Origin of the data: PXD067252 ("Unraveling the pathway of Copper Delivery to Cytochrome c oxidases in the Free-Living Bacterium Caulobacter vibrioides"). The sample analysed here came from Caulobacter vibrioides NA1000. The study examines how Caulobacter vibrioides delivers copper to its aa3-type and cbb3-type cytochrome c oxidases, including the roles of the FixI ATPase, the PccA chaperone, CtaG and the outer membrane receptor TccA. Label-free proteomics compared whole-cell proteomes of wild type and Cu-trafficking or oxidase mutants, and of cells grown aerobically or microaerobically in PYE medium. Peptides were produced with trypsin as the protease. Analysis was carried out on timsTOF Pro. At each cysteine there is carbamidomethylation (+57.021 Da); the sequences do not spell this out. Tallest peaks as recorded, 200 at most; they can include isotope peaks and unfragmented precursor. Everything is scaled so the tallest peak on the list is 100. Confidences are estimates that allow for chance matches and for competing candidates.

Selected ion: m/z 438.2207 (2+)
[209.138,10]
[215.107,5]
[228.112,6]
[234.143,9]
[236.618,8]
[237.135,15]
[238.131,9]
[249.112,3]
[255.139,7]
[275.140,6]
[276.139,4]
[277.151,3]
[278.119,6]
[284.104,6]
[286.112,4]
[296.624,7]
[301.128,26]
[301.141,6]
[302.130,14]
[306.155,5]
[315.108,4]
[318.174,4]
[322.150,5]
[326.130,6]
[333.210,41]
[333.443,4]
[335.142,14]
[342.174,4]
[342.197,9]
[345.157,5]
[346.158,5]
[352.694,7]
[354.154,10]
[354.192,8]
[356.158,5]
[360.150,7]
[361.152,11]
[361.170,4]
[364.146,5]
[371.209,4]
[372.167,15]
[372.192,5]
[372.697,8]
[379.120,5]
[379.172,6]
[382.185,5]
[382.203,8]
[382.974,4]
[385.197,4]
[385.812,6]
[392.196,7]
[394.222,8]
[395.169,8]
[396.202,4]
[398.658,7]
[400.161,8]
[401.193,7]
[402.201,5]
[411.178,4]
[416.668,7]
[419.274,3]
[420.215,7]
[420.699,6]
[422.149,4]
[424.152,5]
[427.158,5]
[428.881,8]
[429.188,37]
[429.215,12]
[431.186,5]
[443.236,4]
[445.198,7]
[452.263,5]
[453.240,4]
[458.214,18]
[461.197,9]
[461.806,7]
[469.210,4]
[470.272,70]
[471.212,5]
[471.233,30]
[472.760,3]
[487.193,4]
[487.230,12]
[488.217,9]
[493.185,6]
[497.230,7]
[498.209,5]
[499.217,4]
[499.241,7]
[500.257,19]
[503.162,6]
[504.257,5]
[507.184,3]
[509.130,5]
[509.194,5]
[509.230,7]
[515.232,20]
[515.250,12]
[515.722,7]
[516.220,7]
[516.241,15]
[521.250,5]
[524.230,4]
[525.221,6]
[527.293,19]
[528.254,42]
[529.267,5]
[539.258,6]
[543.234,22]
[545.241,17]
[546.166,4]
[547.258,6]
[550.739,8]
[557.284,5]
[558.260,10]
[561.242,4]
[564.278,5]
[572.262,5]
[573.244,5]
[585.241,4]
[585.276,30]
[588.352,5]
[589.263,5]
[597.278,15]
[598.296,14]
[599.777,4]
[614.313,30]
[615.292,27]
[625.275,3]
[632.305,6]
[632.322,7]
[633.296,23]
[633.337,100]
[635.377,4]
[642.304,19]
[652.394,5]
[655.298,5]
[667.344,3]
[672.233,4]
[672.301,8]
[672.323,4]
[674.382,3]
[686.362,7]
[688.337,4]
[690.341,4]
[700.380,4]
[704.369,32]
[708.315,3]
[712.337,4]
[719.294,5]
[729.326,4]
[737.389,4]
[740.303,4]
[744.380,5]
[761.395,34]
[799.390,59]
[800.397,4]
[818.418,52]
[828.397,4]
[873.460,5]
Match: GGGAYHVSK
Chance of being right: 99%
Modified residues: none
Calculated monoisotopic mass: 874.4297 Da
Cleavages seen: 8 of 8
Protein: TonB-dependent receptor (CCNA_00028, A0A0H3C5S7)
Location: 689-697
Precursor neutral mass: 874.427 Da
Marked peaks: {"234.143": "y2", "333.210": "y3", "470.272": "y4", "633.337": "y5", "704.369": "y6", "352.694": "y6^2", "761.395": "y7", "818.418": "y8", "543.234": "b6", "642.304": "b7", "729.326": "b8", "452.263": "y4-H2O", "453.240": "y4-NH3", "686.362": "y6-H2O", "744.380": "y7-NH3", "372.192": "y7-H2O^2", "401.193": "y8-NH3^2", "525.221": "b6-H2O", "356.158": "b8-H2O^2", "429.215": "parent-H2O^2", "372.167": "int. AYH", "429.188": "int. GAYH", "471.233": "int. AYHV", "487.230": "int. YHVS"}